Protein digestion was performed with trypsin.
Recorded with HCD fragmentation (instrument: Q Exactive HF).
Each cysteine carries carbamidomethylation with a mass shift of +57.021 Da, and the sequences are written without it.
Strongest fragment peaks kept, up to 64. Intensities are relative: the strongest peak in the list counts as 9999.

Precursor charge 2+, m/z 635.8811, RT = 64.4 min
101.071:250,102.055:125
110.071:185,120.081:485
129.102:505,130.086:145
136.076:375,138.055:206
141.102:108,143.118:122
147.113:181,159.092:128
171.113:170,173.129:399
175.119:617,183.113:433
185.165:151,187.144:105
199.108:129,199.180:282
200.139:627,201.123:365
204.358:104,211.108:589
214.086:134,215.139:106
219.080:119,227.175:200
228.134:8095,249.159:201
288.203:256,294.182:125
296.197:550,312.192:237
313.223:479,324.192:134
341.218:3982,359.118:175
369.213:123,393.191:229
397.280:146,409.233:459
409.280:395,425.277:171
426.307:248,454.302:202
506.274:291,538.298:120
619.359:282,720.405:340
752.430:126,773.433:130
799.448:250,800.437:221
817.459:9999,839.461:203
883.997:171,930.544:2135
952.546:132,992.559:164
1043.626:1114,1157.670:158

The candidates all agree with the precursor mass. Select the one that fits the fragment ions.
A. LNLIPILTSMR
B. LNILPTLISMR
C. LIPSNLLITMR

Candidate B: LNILPTLISMR. Count the b and y ions that match: 11 for A, 13 for B and 3 for C.

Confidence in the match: 0.99
Assignments: 171.113 internal-PT-CO; 173.129 internal-IS-CO; 175.119 y1; 183.113 internal-IS-H2O; 187.144 internal-TL-CO; 199.108 internal-PT; 199.180 internal-IL-CO; 200.139 a2; 201.123 internal-IS; 211.108 b2-NH3; 215.139 internal-TL; 219.080 internal-SM; 227.175 internal-IL; 228.134 b2; 294.182 internal-LPT-H2O; 312.192 internal-LPT; 313.223 a3; 324.192 b3-NH3; 341.218 b3; 393.191 y3; 409.233 y7^2; 425.277 internal-ILPT; 426.307 a4; 454.302 b4; 506.274 y4; 619.359 y5; 720.405 y6; 799.448 y7-H2O; 800.437 y7-NH3; 817.459 y7; 930.544 y8; 1043.626 y9; 1157.670 y10